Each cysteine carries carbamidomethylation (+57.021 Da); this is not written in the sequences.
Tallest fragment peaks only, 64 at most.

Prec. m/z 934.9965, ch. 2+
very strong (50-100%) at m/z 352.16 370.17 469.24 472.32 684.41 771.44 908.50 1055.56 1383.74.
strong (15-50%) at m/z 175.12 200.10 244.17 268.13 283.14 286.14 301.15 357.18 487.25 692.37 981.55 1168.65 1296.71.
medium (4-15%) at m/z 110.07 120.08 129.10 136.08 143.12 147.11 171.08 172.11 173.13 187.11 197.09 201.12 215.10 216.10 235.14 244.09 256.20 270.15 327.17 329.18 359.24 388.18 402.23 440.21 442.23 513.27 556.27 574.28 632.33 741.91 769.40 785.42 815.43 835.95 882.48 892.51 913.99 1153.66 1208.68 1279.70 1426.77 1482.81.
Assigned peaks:
175.12	y1
359.24	y3
472.32	y4
684.41	y6
771.44	y7
908.50	y8
1055.56	y9
1168.65	y10
1296.71	y11
1383.74	y12
692.37	y12(2+)
1482.81	y13
741.91	y13(2+)
785.42	y14(2+)
835.95	y15(2+)
173.13	int. VT-28
187.11	int. SV
201.12	int. VT
216.10	int. SQ
329.18	int. SQI
110.07	immonium H
120.08	immonium F
Ranking:
* [Acetyl]-GVTSVSQIFHSPDLAIR [99%]
Modified residues: acetylation on the N-terminus; Formula: C83H133N23O26; Monoisotopic mass: 1867.9792 Da; Precursor error: -0.4 ppm; Share of listed intensity explained: 47%; Protein match: Plasma protease C1 inhibitor (SERPING1, P05155)

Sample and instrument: The sample originates from Homo sapiens. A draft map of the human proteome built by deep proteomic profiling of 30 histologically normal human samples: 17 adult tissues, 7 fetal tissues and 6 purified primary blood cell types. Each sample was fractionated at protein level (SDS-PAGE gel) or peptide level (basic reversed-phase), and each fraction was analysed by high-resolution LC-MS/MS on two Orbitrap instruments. The peptides come from proteins digested with trypsin. Fragmentation was carried out by HCD.